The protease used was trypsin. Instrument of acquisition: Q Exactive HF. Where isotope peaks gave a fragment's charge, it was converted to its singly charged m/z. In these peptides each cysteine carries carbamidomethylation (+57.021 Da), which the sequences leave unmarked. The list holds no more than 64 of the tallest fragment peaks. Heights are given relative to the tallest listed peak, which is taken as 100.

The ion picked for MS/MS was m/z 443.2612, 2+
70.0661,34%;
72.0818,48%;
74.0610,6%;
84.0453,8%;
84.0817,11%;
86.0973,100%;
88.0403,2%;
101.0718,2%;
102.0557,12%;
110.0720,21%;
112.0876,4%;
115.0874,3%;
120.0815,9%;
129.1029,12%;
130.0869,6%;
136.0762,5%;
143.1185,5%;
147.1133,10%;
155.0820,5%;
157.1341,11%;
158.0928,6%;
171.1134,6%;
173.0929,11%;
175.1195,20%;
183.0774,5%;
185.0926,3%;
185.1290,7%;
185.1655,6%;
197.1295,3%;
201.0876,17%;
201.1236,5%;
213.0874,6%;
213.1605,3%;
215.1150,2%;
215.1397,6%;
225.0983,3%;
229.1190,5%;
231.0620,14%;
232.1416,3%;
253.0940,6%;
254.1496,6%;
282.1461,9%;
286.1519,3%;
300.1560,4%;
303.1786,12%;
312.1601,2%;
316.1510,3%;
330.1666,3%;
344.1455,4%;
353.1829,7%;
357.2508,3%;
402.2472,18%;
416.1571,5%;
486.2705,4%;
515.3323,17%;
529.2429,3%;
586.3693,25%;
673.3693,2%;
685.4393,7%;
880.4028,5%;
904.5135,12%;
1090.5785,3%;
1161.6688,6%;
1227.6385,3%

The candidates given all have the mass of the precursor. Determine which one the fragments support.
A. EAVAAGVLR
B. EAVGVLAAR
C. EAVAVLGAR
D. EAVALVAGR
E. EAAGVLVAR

Option D. The b and y ion matches total 6 for A, 5 for B, 7 for C, 9 for D and 3 for E.

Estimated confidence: almost certain
Marked peaks: [(175.1195, "y1"), (232.1416, "y2"), (303.1786, "y3"), (402.2472, "y4"), (515.3323, "y5"), (586.3693, "y6"), (685.4393, "y7"), (201.0876, "b2"), (300.1560, "b3"), (158.0928, "y1-NH3"), (215.1150, "y2-NH3"), (286.1519, "y3-NH3"), (183.0774, "b2-H2O"), (282.1461, "b3-H2O"), (353.1829, "b4-H2O"), (102.0557, "a1"), (173.0929, "a2"), (143.1185, "internal AV-CO"), (157.1341, "internal AL-CO"), (171.1134, "internal AV"), (185.1290, "internal AL"), (185.1655, "internal LV-CO"), (213.1605, "internal LV"), (72.0818, "immonium V"), (84.0453, "immonium E-H2O"), (86.0973, "immonium L/I"), (112.0876, "immonium R-NH3")]